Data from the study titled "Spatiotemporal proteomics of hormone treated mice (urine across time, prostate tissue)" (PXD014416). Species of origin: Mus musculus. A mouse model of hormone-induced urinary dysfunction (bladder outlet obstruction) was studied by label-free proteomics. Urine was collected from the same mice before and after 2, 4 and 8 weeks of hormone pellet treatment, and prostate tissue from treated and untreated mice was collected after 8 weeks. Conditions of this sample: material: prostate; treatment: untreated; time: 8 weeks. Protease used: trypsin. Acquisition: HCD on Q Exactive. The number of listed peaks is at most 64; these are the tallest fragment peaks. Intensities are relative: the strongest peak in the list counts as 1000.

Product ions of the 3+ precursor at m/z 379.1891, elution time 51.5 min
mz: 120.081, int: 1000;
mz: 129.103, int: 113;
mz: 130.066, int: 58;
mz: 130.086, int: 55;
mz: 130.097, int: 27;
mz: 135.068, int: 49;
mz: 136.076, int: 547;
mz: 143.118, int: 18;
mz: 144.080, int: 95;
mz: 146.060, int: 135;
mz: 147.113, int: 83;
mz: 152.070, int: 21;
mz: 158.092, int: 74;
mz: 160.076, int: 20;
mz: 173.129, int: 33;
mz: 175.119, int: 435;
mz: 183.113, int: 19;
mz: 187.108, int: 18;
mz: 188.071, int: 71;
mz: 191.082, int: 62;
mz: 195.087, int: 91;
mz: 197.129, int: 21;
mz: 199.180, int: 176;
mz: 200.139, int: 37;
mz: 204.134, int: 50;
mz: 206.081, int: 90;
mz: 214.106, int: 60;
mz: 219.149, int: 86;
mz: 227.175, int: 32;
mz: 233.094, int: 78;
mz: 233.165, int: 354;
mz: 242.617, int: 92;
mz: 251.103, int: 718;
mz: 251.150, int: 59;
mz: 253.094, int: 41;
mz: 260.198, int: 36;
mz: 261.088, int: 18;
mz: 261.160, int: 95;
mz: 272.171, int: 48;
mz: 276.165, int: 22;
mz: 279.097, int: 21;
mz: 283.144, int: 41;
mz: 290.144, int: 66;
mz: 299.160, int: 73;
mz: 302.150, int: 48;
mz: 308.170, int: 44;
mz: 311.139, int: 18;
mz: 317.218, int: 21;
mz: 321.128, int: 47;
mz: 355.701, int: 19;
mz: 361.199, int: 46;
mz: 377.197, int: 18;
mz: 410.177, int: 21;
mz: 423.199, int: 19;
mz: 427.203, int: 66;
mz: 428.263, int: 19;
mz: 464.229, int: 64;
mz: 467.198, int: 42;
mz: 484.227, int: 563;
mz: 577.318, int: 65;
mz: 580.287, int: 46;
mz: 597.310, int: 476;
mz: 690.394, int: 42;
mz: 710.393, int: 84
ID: DYFLIGHDR 0.99
Calculated mass: 1134.5458 Da; Precursor mass error: -0.3 ppm; Cleavages seen: 7 of 8; Protein match: Pleckstrin homology domain-containing family S member 1 (Plekhs1, Q8BW88); Location: 112-120; Measured neutral mass: 1134.545 Da
Fragment ions:
- 120.081: Imm-F
- 251.103: a2
- 484.227: y4
- 136.076: Imm-Y
- 597.310: y5
- 175.119: y1
- 233.165: internal FL-CO
- 199.180: internal LI-CO
- 261.160: internal FL
- 242.617: y4++
- 195.087: internal GH
- 710.393: y6
- 158.092: y1-NH3
- 299.160: y5++
- 290.144: y2
- 427.203: y3
- 214.106: y3++
- 580.287: y5-NH3
- 308.170: internal IGH
- 467.198: y4-NH3
- 253.094: internal HD
- 283.144: internal YF-CO
- 227.175: internal LI
- 279.097: b2
- 410.177: y3-NH3
- 355.701: y6++
- 423.199: internal IGHD
- 261.088: b2-H2O
- 311.139: internal YF